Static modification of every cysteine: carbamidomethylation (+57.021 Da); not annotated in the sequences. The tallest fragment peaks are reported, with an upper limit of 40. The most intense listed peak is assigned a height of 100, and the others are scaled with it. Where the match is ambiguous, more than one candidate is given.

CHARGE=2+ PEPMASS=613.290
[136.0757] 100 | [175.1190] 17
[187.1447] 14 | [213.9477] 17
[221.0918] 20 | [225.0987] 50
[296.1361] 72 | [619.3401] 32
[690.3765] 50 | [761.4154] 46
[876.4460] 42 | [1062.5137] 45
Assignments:
175.1190 → y1
619.3401 → y5
690.3765 → y6
761.4154 → y7
876.4460 → y8
1062.5137 → y10
221.0918 → b2
136.0757 → immonium Y
Likeliest peptide: YGEDAATELTR
Confidence: high
PTMs: none; Elemental formula: C51H80N14O21; Theoretical neutral mass: 1224.5622 Da; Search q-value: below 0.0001; Precursor neutral mass: 1224.565 Da; Order taken from the database: T7-T10

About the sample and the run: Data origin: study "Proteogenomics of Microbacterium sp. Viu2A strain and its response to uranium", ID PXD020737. Sample organism: Microbacterium sp. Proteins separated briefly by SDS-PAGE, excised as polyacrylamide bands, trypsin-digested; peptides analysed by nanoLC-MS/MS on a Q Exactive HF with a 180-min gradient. Experimental condition: strain: Viu2A. Proteolysis: trypsin. The measurements were made on Q Exactive HF.